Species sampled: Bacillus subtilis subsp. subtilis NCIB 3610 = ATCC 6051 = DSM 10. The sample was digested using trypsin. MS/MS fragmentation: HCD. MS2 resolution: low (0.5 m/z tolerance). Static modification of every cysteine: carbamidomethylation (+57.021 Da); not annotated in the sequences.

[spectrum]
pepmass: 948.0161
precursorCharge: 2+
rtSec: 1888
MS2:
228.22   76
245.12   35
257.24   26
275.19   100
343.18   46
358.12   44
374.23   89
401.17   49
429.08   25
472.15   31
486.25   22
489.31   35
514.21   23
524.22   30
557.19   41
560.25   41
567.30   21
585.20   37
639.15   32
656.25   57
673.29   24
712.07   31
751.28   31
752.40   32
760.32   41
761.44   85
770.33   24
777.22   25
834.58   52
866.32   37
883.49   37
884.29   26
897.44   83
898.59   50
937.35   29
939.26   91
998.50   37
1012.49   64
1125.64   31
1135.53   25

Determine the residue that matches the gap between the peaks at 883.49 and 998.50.
The gap equals 115.01 and corresponds to aspartate (D), which has a residue mass of 115.03.

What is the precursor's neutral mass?
Subtract 1.00728 from the m/z and multiply the result by 2: 1894.018 Da.

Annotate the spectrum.
275.19	y2 +KK
374.23	y3 +V
489.31	y4 +D
560.25	y5 +A
673.29	y6 +I
760.32	y7 +S
897.44	y8 +H
1012.49	y9 +D
1125.64	y10 +I
777.22	y14 2+
834.58	y15 2+ +D
228.22	b2 +VK
343.18	b3 +D
472.15	b4 +E
585.20	b5 +L
656.25	b6 +A
770.33	b7 +N
883.49	b8 +I
998.50	b9 +D
1135.53	b10 +H
761.44	b14 2+
257.24	y2-H2O
567.30	b5-H2O
939.26	parent-H2O 2+
884.29	b8 isotope
898.59	y8 isotope

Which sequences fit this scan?
VKDELANIDHSIADVKK 0.99